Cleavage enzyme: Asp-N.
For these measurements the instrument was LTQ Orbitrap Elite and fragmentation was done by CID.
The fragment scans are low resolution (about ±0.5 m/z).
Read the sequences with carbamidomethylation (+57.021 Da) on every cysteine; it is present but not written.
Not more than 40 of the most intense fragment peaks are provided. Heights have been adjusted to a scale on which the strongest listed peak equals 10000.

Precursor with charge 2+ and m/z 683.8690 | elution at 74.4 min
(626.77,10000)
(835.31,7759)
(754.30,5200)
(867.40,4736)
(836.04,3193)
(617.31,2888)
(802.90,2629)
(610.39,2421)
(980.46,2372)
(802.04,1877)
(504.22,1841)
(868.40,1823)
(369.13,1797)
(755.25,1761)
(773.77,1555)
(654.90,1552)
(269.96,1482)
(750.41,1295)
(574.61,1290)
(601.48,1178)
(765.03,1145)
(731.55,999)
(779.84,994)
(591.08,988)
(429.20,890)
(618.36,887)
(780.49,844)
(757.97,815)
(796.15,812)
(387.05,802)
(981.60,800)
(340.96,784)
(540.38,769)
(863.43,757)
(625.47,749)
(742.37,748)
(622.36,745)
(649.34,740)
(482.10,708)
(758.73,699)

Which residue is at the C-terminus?
Glutamate (E).

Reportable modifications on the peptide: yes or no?
Nope.

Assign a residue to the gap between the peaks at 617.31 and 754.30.
The gap is 136.99, which matches histidine (H), residue mass 137.06.

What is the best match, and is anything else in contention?
1) DATVILHLREAE | very strong

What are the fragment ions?
369.13,b4-H2O
387.05,b4
504.22,y4
540.38,y9²⁺
591.08,y10²⁺
610.39,b11²⁺
617.31,y5
618.36,y5 13C
626.77,y11²⁺
750.41,b7
754.30,y6
755.25,y6 13C
863.43,b8
867.40,y7
868.40,y7 13C
980.46,y8
981.60,y8 13C

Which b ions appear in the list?
b4, b7, b8 and b11.

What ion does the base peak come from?
The annotation at m/z 626.77 is y11²⁺, which stands for the last 11 residues (ATVILHLREAE), charge 2+.

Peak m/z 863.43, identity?
m/z: 863.43 | Ion: b8 | Description: the first 8 residues (DATVILHL), charge 1+